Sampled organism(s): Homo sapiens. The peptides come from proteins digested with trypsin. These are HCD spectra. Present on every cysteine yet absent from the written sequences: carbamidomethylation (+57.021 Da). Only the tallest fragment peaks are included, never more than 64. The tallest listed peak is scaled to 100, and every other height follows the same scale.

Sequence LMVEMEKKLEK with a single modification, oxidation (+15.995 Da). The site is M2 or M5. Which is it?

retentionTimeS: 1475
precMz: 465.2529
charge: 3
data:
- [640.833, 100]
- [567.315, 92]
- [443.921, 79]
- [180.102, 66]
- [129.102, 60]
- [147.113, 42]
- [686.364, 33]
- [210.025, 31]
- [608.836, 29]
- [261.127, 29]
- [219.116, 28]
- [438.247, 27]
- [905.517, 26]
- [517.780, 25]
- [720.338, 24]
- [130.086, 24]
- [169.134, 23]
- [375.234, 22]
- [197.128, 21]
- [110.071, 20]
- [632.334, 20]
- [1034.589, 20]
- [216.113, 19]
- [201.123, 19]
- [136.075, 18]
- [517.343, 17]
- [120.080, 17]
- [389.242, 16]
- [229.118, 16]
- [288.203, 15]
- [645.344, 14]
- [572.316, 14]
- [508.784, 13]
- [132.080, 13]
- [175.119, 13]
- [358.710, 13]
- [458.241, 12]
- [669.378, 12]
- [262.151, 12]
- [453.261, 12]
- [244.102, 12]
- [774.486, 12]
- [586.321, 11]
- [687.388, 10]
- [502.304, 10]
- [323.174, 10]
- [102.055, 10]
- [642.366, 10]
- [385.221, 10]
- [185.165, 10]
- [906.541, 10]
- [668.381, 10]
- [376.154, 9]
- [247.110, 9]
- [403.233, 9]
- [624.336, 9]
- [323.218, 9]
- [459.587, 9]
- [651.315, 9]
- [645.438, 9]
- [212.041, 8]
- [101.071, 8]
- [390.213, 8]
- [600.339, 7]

Compatible with b2 at 261.127, y9^2 at 567.315 and y7 at 905.517: M2. Not compatible: M5. Result: site M2, LM[+15.9949]VEMEKKLEK.

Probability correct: 0.99
Ions assigned: 147.113 = y1, 389.242 = y3, 517.343 = y4, 645.438 = y5, 323.218 = y5^2, 774.486 = y6, 905.517 = y7, 453.261 = y7^2, 517.780 = y8^2, 567.315 = y9^2, 640.833 = y10^2, 261.127 = b2, 129.102 = y1-H2O, 130.086 = y1-NH3, 508.784 = y8-H2O^2, 608.836 = y10-CH4SO^2, 197.128 = b2-CH4SO, 443.921 = precursor-CH4SO^3, 376.154 = M[+15.9949]VE internal, 102.055 = immonium E